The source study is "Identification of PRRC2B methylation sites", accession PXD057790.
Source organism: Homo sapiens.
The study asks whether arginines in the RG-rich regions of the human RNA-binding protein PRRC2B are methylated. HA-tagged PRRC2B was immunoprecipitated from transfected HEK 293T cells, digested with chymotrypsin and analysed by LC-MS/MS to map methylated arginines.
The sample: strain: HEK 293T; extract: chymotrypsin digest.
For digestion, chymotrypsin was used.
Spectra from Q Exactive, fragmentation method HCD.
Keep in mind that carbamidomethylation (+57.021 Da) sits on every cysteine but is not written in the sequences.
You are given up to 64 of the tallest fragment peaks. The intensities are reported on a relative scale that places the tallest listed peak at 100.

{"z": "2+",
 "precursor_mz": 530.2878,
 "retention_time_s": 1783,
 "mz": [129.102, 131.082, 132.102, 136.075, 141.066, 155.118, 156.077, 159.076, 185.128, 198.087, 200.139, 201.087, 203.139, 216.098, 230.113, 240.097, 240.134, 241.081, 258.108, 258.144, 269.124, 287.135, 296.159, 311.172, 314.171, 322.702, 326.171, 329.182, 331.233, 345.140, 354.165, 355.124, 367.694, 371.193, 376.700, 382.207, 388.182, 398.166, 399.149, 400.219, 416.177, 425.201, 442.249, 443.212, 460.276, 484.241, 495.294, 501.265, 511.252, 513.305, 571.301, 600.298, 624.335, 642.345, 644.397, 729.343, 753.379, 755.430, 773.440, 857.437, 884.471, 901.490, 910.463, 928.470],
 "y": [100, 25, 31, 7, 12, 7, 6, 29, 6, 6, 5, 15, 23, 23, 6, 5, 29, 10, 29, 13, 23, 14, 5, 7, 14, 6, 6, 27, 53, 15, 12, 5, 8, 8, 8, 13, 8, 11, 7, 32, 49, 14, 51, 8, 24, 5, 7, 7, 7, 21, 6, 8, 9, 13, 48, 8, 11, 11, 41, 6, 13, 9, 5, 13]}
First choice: ASQEIAEKAL (confidence 0.50); alternatively ASQELAEKAL (confidence 0.50)
Peaks accounted for (first sequence): a2 at 131.082; y1 at 132.102; b2-H2O at 141.066; b2 at 159.076; y2-H2O at 185.128; internal SQ-H2O at 198.087; internal KA at 200.139; internal AE at 201.087; y2 at 203.139; internal SQ at 216.098; internal QE-CO at 230.113; internal QE-H2O at 240.097; internal EK-H2O at 240.134; internal QE at 258.108; internal EK at 258.144; b3-H2O at 269.124; b3 at 287.135; internal EIA-H2O at 296.159; internal AEK-H2O at 311.172; internal EIA at 314.171; y6++ at 322.702; internal AEK at 329.182; y3 at 331.233; internal SQE at 345.140; internal QEI at 371.193; a4 at 388.182; b4-H2O at 398.166; b4-NH3 at 399.149; internal AEKA at 400.219; b4 at 416.177; y8-H2O++ at 442.249; internal EIAE at 443.212; y4 at 460.276; b5-H2O at 511.252; y5-H2O at 513.305; b6 at 600.298; y6 at 644.397; b7 at 729.343; y7-H2O at 755.430; y7 at 773.440; b8 at 857.437; y8-NH3 at 884.471; y8 at 901.490; b9-H2O at 910.463; b9 at 928.470